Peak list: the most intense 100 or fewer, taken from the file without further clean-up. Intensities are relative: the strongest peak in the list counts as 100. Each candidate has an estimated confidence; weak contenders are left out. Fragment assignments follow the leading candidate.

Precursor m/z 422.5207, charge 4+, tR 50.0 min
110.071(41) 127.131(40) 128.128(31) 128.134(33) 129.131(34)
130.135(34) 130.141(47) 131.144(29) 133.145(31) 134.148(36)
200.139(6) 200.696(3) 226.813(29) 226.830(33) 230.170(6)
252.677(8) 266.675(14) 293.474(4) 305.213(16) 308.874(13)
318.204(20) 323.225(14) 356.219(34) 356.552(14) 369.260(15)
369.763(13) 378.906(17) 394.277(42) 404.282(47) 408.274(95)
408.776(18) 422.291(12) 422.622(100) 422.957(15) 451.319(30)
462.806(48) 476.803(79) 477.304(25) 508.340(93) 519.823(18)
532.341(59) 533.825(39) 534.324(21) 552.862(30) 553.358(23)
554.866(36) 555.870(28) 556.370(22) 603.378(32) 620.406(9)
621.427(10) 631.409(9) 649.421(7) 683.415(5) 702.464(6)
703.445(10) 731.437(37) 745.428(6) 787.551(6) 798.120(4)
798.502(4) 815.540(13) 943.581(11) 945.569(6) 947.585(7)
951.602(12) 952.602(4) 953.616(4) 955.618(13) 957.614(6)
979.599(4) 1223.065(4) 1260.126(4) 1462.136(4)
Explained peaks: imm(H) = 110.071, reporter = 127.131, reporter = 128.128, reporter = 128.134, reporter = 129.131, reporter = 130.135, reporter = 130.141, reporter = 131.144, reporter = 133.145, reporter = 134.148, whole tag = 305.213, b6+++ = 318.204, b7+++ = 356.219, b7+++ isotope = 356.552, b5++ = 408.274, b5++ isotope = 408.776, y1 = 451.319, b6++ = 476.803, b6++ isotope = 477.304, y2 = 508.340, b7++ = 533.825, b7++ isotope = 534.324, y3 = 621.427, a5 = 787.551, b5 = 815.540
Peptide call: (tmtpro)-RAGLLHNIGK(tmtpro)
Certainty: confident
Could also be: none found
Elemental formula: C63[13C]14H133N19[15N]4O18; Error: -0.8 ppm; Backbone bonds with an ion: 5 of 9; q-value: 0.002; Protein match: Ribonuclease Y 1 (rny1, Q6MNQ3); Neutral mass: 1686.054 Da

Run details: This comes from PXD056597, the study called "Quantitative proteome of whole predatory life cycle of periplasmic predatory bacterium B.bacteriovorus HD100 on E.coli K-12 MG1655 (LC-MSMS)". Species: Bdellovibrio bacteriovorus HD100. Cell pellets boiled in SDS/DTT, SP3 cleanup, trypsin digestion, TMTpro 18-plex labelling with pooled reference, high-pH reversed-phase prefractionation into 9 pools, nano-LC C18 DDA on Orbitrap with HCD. Recorded for this sample: strain: HD100 and K-12 MG1655; material: cell pellet; genotype: wild type; medium: Ca/HEPES buffer. Enzymatic digestion was performed using trypsin. Which instrument? Orbitrap Fusion Lumos.